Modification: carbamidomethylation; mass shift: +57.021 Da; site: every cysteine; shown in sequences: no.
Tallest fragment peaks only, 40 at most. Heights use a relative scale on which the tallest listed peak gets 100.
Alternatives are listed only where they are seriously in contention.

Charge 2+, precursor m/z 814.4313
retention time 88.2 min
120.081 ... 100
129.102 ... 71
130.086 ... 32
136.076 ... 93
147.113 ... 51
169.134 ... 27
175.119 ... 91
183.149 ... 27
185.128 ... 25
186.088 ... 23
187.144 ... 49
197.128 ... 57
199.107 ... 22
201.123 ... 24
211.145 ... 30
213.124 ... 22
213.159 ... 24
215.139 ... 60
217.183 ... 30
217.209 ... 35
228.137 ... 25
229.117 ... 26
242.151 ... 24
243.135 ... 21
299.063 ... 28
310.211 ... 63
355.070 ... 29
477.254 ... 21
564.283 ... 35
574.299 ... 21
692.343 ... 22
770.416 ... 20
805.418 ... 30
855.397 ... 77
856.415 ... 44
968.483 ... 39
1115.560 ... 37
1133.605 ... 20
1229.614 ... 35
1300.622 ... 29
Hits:
1. LTLANFIYQSMAQK (99%)
Elemental formula: C74H118N18O21S; Monoisotopic mass: 1626.8440 Da; Error: +2.5 ppm; Backbone bonds with an ion: 10 of 13; Measured neutral mass: 1626.848 Da; Peptide ends: one end was not made by the enzyme
Labelled peaks:
  147.113 y1
  477.254 y4
  564.283 y5
  692.343 y6
  855.397 y7
  968.483 y8
  1115.560 y9
  1229.614 y10
  1300.622 y11
  215.139 b2
  129.102 y1-H2O
  130.086 y1-NH3
  197.128 b2-H2O
  310.211 b3-H2O
  1133.605 b10-H2O
  187.144 a2
  805.418 p-H2O++
  185.128 internal LA
  186.088 internal AN
  120.081 imm F
  136.076 imm Y

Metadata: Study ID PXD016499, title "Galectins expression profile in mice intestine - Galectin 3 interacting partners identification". The sample was obtained from Mus musculus. The sample: strain: C57BL/6; material: jejunum enterocytes. Digested with trypsin. Fragmentation = HCD.